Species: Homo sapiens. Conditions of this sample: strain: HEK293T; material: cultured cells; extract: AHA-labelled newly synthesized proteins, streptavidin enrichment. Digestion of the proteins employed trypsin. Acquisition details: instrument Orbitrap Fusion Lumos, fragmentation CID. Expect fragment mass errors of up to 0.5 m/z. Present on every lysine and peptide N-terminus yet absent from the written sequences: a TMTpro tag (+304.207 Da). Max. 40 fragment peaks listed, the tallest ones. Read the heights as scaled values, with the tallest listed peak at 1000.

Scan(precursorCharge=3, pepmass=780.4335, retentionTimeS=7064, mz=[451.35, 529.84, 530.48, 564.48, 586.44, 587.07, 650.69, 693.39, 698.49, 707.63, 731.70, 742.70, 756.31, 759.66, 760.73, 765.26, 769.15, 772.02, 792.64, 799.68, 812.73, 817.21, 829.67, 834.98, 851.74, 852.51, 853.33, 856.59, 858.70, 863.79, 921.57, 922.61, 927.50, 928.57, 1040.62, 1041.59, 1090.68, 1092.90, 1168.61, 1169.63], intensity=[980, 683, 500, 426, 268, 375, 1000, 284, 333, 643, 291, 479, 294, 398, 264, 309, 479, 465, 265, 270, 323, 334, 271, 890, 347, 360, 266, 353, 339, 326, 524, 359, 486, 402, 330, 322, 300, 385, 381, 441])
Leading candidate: LFGAVEHLQLANSYGLFR
ID confidence: very strong, 99%
Mods: only the fixed ones | Intensity explained: 34% | Cleavages seen: 9 of 17 | Neutral mass: 2338.279 Da
Ions assigned: b7^2 = 529.84 | b8^2 = 586.44 | b9^2 = 650.69 | b4 = 693.39 | b11^2 = 742.70 | b5 = 792.64 | b12^2 = 799.68 | y7 = 856.59 | b6 = 921.57 | b6 iso1 = 922.61 | y8 = 927.50 | y9 = 1040.62 | y10 = 1168.61